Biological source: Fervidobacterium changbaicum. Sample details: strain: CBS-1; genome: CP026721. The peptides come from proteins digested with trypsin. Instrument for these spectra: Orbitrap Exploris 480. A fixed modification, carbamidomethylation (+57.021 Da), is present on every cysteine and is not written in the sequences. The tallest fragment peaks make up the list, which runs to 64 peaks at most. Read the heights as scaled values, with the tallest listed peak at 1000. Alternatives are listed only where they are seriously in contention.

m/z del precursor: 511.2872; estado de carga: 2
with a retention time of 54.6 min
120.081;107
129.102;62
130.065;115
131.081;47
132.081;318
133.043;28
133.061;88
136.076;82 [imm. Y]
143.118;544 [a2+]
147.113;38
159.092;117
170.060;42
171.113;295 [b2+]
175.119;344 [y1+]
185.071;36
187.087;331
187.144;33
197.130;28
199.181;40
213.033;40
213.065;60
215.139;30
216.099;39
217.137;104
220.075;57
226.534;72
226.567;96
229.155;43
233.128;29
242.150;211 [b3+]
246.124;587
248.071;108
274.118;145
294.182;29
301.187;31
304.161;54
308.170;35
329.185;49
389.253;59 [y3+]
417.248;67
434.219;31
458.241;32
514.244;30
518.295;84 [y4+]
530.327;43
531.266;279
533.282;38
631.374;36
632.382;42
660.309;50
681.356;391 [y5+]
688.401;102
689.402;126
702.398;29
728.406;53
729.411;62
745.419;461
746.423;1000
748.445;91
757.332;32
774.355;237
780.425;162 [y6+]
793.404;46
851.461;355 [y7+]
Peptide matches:
1. GIAVYETLR - 0.70
2. GIAVYETIR - 0.30